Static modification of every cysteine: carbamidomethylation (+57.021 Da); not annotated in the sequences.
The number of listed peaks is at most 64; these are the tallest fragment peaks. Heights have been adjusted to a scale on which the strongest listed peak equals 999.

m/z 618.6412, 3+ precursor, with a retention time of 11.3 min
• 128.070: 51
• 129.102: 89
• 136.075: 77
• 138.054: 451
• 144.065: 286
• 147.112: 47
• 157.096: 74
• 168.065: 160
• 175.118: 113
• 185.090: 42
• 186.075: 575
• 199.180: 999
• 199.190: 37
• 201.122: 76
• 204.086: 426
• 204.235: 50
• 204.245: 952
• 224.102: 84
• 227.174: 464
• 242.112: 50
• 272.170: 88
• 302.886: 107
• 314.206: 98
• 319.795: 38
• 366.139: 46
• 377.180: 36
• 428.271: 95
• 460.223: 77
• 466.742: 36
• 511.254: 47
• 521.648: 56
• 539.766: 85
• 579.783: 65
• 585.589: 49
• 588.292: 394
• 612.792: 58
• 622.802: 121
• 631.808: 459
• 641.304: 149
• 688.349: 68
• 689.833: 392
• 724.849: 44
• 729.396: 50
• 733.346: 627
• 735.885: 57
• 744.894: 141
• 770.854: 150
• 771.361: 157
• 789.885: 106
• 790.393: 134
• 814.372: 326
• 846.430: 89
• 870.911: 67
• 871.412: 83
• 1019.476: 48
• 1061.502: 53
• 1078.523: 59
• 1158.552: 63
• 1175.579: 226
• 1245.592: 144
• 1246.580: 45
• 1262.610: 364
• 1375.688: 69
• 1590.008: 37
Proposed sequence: ILSPGYEATERPR plus O-linked sugar of composition HexNAc1Hex1 (+365.132 Da), site not determined
Match confidence: highly likely
Also possible: none in contention
Annotated peaks:
• 128.070: 51 unknown
• 129.102: 89 unknown
• 136.075: 77 Y immonium
• 138.054: 451 HexNAc fragment oxonium
• 144.065: 286 HexNAc fragment oxonium
• 147.112: 47 unknown
• 157.096: 74 internal-SP-CO
• 168.065: 160 HexNAc-2H2O oxonium
• 175.118: 113 y1
• 185.090: 42 internal-SP
• 186.075: 575 HexNAc-H2O oxonium
• 199.180: 999 a2
• 199.190: 37 unknown
• 201.122: 76 internal-LS
• 204.086: 426 HexNAc oxonium
• 204.235: 50 unknown
• 204.245: 952 unknown
• 224.102: 84 internal-SPG-H2O
• 227.174: 464 b2
• 242.112: 50 internal-SPG
• 272.170: 88 y2
• 302.886: 107 unknown
• 314.206: 98 b3
• 319.795: 38 unknown
• 366.139: 46 HexHexNAc oxonium
• 377.180: 36 unknown
• 428.271: 95 y3
• 460.223: 77 unknown
• 466.742: 36 unknown
• 511.254: 47 y8++
• 521.648: 56 unknown
• 539.766: 85 y9++
• 579.783: 65 y10-NH3++
• 585.589: 49 unknown
• 588.292: 394 y10++
• 612.792: 58 unknown
• 622.802: 121 y11-H2O++
• 631.808: 459 y11++
• 641.304: 149 unknown
• 688.349: 68 y12++
• 689.833: 392 unknown
• 724.849: 44 unknown
• 729.396: 50 y6
• 733.346: 627 unknown
• 735.885: 57 unknown
• 744.894: 141 Y0++
• 770.854: 150 unknown
• 771.361: 157 unknown
• 789.885: 106 unknown
• 790.393: 134 unknown
• 814.372: 326 unknown
• 846.430: 89 Y1++
• 870.911: 67 unknown
• 871.412: 83 unknown
• 1019.476: 48 unknown
• 1061.502: 53 b10
• 1078.523: 59 y9
• 1158.552: 63 y10-NH3
• 1175.579: 226 y10
• 1245.592: 144 unknown
• 1246.580: 45 unknown
• 1262.610: 364 y11
• 1375.688: 69 y12
• 1590.008: 37 unknown

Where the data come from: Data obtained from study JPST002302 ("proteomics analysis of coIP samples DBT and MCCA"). Sample from Mus musculus. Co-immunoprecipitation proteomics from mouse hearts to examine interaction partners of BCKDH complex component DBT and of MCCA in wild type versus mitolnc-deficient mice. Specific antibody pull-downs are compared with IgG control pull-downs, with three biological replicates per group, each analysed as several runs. The digest was prepared with trypsin. Mass spectrometer: Q Exactive. Fragmentation method: HCD.